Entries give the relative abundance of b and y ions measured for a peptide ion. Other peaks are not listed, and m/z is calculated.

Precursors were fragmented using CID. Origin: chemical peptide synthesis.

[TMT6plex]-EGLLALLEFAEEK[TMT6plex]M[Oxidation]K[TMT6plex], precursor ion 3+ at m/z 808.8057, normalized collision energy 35
359.213 <29> b(1),
376.276 <37> y(1),
416.234 <17> b(2),
440.788 <37> y(3)++,
505.309 <40> y(4)++,
523.311 <19> y(2),
529.318 <48> b(3),
569.831 <12> y(5)++,
605.349 <13> y(6)++,
642.402 <63> b(4),
678.883 <77> y(7)++,
713.440 <88> b(5),
743.405 <17> y(8)++,
826.524 <67> b(6),
856.489 <33> y(10)++,
880.569 <13> y(3),
892.007 <54> y(11)++,
939.608 <46> b(7),
948.549 <56> y(12)++,
951.553 <100> b(13)++,
1005.091 <8> y(13)++,
1009.612 <12> y(4),
1025.071 <33> b(14)++,
1033.602 <71> y(14)++,
1068.650 <75> b(8),
1138.654 <13> y(5),
1209.691 <13> y(6),
1215.719 <21> b(9),
1286.756 <21> b(10),
1356.760 <8> y(7),
1415.798 <29> b(11),
1485.802 <2> y(8),
1544.841 <23> b(12)

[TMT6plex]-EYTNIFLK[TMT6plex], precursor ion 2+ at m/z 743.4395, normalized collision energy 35
359.213 <51> b(1),
375.260 <5> y(4)++,
376.276 <66> y(1),
489.360 <50> y(2),
522.276 <36> b(2),
623.324 <28> b(3),
636.428 <100> y(3),
737.367 <29> b(4),
749.512 <20> y(4),
850.451 <78> b(5),
863.555 <36> y(5),
964.603 <50> y(6),
997.519 <63> b(6),
1110.603 <53> b(7),
1127.666 <62> y(7)

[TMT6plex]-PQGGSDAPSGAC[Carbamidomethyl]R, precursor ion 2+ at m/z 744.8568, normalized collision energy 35
335.150 <7> y(2),
359.669 <2> y(7)++,
455.282 <4> b(2),
463.208 <2> y(4),
512.303 <3> b(3),
550.240 <2> y(5),
569.324 <3> b(4),
647.293 <9> y(6),
656.357 <5> b(5),
718.330 <100> y(7),
771.383 <89> b(6),
833.357 <2> y(8),
842.421 <18> b(7),
920.389 <2> y(9),
977.411 <3> y(10),
1026.505 <3> b(9),
1034.432 <8> y(11),
1083.527 <3> b(10),
1154.564 <3> b(11),
1314.595 <4> b(12)

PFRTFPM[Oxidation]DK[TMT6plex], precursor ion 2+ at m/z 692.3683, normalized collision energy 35
376.276 <100> y(1),
649.346 <33> b(5),
735.391 <11> y(4),
1008.461 <56> b(8)

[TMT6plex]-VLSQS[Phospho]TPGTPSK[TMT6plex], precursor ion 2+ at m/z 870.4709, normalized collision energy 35
329.239 <17> b(1),
376.276 <44> y(1),
408.245 <2> y(6)++,
442.323 <17> b(2),
463.308 <18> y(2),
529.355 <8> b(3),
542.268 <9> y(8)++,
560.361 <84> y(3),
606.297 <2> y(9)++,
657.413 <24> b(4),
661.408 <6> y(4),
706.355 <3> y(11)++,
718.430 <16> y(5),
815.482 <100> y(6),
824.412 <23> b(5),
916.530 <50> y(7),
925.459 <5> b(6),
1022.512 <8> b(7),
1079.534 <6> b(8),
1083.528 <15> y(8),
1180.581 <5> b(9),
1298.619 <8> y(10),
1364.666 <1> b(11),
1411.703 <4> y(11)

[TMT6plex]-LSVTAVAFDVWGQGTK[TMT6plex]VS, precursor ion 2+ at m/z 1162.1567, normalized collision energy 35
343.254 <4> b(1),
430.286 <5> b(2),
529.355 <10> b(3),
562.376 <5> y(3),
630.402 <16> b(4),
663.424 <5> y(4),
701.440 <29> b(5),
720.445 <14> y(5),
762.406 <2> y(12)++,
800.508 <46> b(6),
847.459 <2> y(14)++,
848.504 <6> y(6),
871.545 <36> b(7),
897.983 <1> y(15)++,
905.525 <36> y(7),
947.517 <1> y(16)++,
991.033 <3> y(17)++,
1018.613 <21> b(8),
1060.101 <46> b(16)++,
1091.605 <31> y(8),
1109.635 <100> b(17)++,
1133.640 <67> b(9),
1190.673 <37> y(9),
1232.709 <33> b(10),
1305.700 <26> y(10),
1418.788 <22> b(11),
1452.768 <31> y(11),
1475.810 <6> b(12),
1523.806 <51> y(12),
1603.868 <12> b(13),
1622.874 <19> y(13),
1660.890 <7> b(14),
1693.911 <9> y(14),
1761.937 <4> b(15),
1794.959 <18> y(15),
1894.027 <4> y(16),
1981.059 <10> y(17)